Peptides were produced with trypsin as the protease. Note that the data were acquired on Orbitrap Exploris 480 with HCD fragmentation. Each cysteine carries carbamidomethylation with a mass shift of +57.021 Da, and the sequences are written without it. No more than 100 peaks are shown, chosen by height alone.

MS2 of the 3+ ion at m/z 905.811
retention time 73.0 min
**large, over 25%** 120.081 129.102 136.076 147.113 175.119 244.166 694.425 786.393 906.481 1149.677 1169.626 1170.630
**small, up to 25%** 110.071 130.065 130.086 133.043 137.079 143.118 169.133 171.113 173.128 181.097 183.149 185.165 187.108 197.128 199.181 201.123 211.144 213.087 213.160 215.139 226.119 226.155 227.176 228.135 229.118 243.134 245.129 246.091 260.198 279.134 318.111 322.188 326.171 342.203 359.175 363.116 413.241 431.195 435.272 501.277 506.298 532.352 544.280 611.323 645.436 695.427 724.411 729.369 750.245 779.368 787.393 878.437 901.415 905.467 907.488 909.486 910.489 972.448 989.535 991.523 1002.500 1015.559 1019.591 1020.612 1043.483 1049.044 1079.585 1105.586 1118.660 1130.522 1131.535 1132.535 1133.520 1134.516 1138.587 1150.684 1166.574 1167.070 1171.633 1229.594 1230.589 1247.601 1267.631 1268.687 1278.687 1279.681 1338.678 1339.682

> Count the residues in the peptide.
24 residues long.

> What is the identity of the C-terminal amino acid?
The residue is lysine (K).

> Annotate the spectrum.
147.11: y1+ +K; 260.20: y2+ +I; 611.32: y5+ +GYM; 724.41: y6+ +L; 909.49: y8+ +GQ; 1138.59: y10+ +TQ; 1267.63: y11+ +E; 1338.68: y12+ +A; 694.43: b6+; 1019.59: b9+ +PID; 1118.66: b10+ +V; 1278.69: b11+ +C; 129.10: y1-H2O+; 130.09: y1-NH3+; 1002.50: y18-H2O++; 326.17: int. PID; 359.18: int. VCV; 133.04: Imm-C(cam); 136.08: Imm-Y; 137.08: Imm-Y 13C; 695.43: b6+ 13C; 910.49: y8+ 13C; 1279.68: b11+ 13C; 1339.68: y12+ 13C

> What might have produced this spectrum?
DRIPVLPIDVCVAETQGQLGYMIK
Confidence: 99%

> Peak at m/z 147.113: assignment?
The peak at m/z 147.113 is assigned to y1+, which represents the last residue (K), charge 1+.

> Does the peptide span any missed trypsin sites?
Missed cleavage count: 1; located after R2.

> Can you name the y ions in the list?
y1, y2, y5, y6, y8, y10, y11 and y12.